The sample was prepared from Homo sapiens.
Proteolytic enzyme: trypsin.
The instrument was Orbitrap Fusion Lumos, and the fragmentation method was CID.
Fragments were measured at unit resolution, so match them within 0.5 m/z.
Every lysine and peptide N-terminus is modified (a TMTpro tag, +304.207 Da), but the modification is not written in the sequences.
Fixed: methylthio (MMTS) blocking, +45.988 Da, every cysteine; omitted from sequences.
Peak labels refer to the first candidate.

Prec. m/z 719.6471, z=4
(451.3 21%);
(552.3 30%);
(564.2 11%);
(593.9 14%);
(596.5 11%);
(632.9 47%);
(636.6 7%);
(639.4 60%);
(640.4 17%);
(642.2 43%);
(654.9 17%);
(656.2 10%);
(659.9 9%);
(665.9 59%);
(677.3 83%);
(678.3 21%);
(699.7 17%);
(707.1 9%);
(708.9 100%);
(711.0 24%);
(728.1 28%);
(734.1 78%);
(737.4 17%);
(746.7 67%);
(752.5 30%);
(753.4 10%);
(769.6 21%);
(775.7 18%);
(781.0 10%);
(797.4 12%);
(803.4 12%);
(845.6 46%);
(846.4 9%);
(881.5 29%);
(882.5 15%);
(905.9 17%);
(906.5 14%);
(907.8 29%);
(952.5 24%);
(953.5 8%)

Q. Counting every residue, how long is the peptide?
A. 20 residues in total.

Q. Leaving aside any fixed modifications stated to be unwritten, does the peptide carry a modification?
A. Nope.

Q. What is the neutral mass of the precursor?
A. 2874.559 Da; that is (m/z − 1.00728) times 4.

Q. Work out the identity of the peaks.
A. 451.3: y1 +K, 552.3: y2 +T, 639.4: y3 +S, 752.5: y4 +I, 881.5: y5 +E, 952.5: y6 +A, 593.9: y8++ +PH, 734.1: y17+++, 677.3: b3 +EQD, 654.9: b8++, 845.6: b12++, 642.2: b14+++ +PH, 665.9: b15+++ +A, 708.9: b16+++ +E, 746.7: b17+++ +I, 640.4: y3 isotope, 678.3: b3 isotope, 753.4: y4 isotope, 882.5: y5 isotope, 953.5: y6 isotope

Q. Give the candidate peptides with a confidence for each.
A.
1) EQDQRPLHPVANPHAEISTK, near certain